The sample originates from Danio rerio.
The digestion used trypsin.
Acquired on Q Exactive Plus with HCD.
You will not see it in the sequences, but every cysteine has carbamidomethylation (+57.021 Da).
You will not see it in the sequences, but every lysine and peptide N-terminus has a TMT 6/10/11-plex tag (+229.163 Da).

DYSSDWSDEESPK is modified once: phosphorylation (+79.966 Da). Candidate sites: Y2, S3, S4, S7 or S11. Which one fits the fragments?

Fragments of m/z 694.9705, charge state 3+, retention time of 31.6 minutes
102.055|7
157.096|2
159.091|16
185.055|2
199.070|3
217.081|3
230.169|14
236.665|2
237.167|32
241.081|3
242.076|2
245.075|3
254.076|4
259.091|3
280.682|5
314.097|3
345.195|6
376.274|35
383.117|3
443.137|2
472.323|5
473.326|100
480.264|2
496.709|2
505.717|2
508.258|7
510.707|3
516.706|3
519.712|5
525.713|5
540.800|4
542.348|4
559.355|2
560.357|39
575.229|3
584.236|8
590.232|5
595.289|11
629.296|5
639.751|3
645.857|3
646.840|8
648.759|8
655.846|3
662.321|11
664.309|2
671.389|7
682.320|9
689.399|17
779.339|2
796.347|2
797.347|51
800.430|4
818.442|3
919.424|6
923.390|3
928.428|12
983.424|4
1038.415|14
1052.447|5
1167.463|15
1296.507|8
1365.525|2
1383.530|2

Localized to S7: DYSSDWS(ph)DEESPK. b(4) at 682.320, b(5) at 797.347 and b(6) at 983.424 will fit S7 but will not fit S4. S7 fits b(4) at 682.320, b(5) at 797.347 and b(6) at 983.424; the alternative, S3, fails to. A fit to y(3)(2+) at 280.682, y(3) at 560.357 and y(4) at 689.399 is obtained with S7 and not with S11.

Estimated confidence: almost certain
Interpreted peaks: {"imm. E": 102.055, "imm. W": 159.091, "int(ES-H2O)": 199.070, "int(ES)": 217.081, "cleaved tag": 230.169, "y(2)(2+)": 237.167, "int(EE-H2O)": 241.081, "int(DE)": 245.075, "int(EE)": 259.091, "y(3)(2+)": 280.682, "b(1)": 345.195, "y(1)": 376.274, "y(2)": 473.326, "a(2)": 480.264, "b(2)": 508.258, "y(3)-H2O": 542.348, "y(3)": 560.357, "b(3)": 595.289, "b(4)-H2O": 664.309, "y(4)-H2O": 671.389, "b(4)": 682.320, "y(4)": 689.399, "b(5)-H2O": 779.339, "b(5)": 797.347, "y(5)-H2O": 800.430, "y(5)": 818.442, "b(6)": 983.424, "b(7)-H3PO4": 1052.447, "b(8)-H3PO4": 1167.463, "b(9)-H3PO4": 1296.507}